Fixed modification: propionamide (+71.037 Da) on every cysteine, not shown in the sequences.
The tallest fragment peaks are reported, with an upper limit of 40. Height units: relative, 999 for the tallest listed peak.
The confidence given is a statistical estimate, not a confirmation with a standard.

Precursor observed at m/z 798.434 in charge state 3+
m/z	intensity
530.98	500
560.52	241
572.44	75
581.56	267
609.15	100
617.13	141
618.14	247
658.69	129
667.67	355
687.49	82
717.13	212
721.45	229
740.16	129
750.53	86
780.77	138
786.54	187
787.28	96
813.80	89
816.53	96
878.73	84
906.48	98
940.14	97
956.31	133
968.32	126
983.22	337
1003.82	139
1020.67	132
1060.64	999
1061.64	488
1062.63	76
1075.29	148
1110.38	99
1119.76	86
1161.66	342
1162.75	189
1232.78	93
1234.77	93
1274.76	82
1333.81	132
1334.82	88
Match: ITHIDAVGVNVLTPFEDIANVR (99%)
Elemental formula: C107H173N29O33; Calculated monoisotopic mass: 2392.2751 Da; Measured neutral mass: 2392.280 Da; Residues the ladder does not order: I1-V7, G8-V9, P14-F15, E16-D17, N20-V21
Peak identities:
m/z 530.98: y9^2
m/z 560.52: b11^2
m/z 572.44: y5
m/z 581.56: y10^2
m/z 617.13: b12^2
m/z 658.69: b13-H2O^2
m/z 667.67: b13^2
m/z 687.49: y6 or y12^2
m/z 750.53: b7
m/z 816.53: y7
m/z 906.48: b9
m/z 956.31: y18-H2O^2
m/z 968.32: b18^2
m/z 1003.82: b19^2
m/z 1020.67: b10
m/z 1060.64: y9
m/z 1061.64: y9 13C
m/z 1110.38: b21^2
m/z 1119.76: b11
m/z 1161.66: y10
m/z 1162.75: y10 13C
m/z 1232.78: b12
m/z 1274.76: y11
m/z 1333.81: b13
m/z 1334.82: b13 13C

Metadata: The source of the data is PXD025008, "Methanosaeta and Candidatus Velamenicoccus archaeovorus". Conditions of this sample: run type: fraction series; organism: Methanosaeta and Candidatus Velamenicoccus archaeovorus (enrichment culture); material: cells; medium: methanogenic medium with limonene as carbon source; extract: 10 000 S pellet (10kS cells); fraction: gel slice 02. Proteolysis was carried out with trypsin. The mass spectrometer used was LTQ Orbitrap Velos, with CID as the fragmentation method. MS2 resolution: low (0.5 m/z tolerance).